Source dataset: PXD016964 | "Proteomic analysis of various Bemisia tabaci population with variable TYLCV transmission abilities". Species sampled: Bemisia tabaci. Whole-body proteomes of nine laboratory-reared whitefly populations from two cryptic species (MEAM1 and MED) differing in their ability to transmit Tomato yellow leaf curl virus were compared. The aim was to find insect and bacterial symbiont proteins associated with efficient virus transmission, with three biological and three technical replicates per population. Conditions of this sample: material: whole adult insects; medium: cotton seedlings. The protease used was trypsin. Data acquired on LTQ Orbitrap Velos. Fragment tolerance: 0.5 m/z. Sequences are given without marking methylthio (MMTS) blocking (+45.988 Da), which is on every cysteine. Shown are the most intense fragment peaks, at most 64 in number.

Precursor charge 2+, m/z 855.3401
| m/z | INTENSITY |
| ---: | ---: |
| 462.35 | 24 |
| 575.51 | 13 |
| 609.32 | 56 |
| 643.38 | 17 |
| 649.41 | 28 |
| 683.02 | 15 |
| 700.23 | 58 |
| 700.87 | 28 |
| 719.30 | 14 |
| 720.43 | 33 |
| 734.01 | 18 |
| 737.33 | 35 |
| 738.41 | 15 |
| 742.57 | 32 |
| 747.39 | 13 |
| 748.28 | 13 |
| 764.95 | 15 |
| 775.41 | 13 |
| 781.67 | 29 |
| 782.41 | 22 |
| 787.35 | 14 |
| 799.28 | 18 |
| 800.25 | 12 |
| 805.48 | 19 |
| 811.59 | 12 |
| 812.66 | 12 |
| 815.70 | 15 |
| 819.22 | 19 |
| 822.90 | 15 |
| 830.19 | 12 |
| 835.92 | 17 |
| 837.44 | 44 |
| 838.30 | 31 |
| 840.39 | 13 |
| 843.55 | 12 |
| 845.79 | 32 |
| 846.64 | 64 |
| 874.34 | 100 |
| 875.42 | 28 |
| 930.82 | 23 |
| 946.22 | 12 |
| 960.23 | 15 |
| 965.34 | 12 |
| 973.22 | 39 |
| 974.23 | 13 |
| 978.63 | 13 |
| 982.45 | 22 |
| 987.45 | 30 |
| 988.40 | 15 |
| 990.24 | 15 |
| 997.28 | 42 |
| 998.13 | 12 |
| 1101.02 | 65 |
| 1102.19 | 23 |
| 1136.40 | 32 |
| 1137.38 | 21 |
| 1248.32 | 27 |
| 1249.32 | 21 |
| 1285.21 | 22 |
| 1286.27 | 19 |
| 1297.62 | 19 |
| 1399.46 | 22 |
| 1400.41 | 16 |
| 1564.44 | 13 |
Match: FYNCCIHQFGSGNK
Confidence: 99%
Could also be: nothing close
Precursor mass error: +2.2 ppm
Share of listed intensity explained: 42%
Bond coverage: 8 of 13
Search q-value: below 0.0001
From protein: Uncharacterized protein (BEMITA_LOCUS2550, A0A9P0F014)
Measured neutral mass: 1708.666 Da
Order not fixed by the main ion series: F1-Y2, G10-K14
Assigned peaks: y(6) 609.32; y(11)++ 643.38; y(12)++ 700.23; y(7)-H2O 719.30; y(7) 737.33; y(7) M+1 738.41; b(6)-NH3 819.22; parent-H2O++ 846.64; y(8) 874.34; y(8) M+1 875.42; b(7) 973.22; b(7) M+1 974.23; y(9) 987.45; y(9) M+1 988.40; y(10) 1136.40; y(10) M+1 1137.38; b(9) 1248.32; b(9) M+1 1249.32; y(12) 1399.46; y(12) M+1 1400.41